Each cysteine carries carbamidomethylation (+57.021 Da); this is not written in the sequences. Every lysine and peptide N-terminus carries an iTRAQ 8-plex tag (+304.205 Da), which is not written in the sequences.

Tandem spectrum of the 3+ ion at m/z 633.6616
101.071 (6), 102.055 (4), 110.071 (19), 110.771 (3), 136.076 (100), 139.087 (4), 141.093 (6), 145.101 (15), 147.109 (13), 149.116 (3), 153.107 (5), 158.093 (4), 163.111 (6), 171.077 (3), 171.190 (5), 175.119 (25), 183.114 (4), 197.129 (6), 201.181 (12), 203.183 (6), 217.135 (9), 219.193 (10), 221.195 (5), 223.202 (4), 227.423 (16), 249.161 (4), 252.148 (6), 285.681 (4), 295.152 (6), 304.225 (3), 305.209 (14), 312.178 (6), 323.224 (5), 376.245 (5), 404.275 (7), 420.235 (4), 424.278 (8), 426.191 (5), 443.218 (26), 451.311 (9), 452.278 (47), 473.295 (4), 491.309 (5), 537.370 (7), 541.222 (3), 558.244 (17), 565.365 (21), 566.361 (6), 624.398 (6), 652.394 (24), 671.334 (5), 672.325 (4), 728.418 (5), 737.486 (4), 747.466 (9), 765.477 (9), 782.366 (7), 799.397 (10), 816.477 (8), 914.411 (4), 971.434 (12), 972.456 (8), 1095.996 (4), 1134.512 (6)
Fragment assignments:
ion	m/z
immonium Q	101.071
immonium H	110.071
immonium Y	136.076
y1-NH3	158.093
y1	175.119
y2-NH3	295.152
y2	312.178
a1	424.278
y3-NH3	426.191
y3	443.218
b1	452.278
a2	537.370
y4-NH3	541.222
y4	558.244
b2	565.365
a3	624.398
b3	652.394
y5	671.334
a4	737.486
b4-H2O	747.466
b4	765.477
y6-NH3	782.366
y6	799.397
y7	914.411
y8	971.434
y9	1134.512
Top hit: FLSLYGDQIDMHR
Certainty: confident
Mods: only the fixed ones | Calculated mass: 1897.9663 Da | Matched intensity: 62% | Backbone bonds with an ion: 12 of 12 | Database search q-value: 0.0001 | Protein's organism: Capra hircus | Residues whose order the peaks leave open: none

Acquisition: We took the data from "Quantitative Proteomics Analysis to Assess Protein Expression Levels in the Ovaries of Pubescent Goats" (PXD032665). The sample was obtained from Capra hircus. Conditions of this sample: strain: Anhui white goat; material: ovary; itraq mix: prepubertal and pubertal ovaries. The peptides result from digestion with trypsin. Note that the instrument was Q Exactive HF.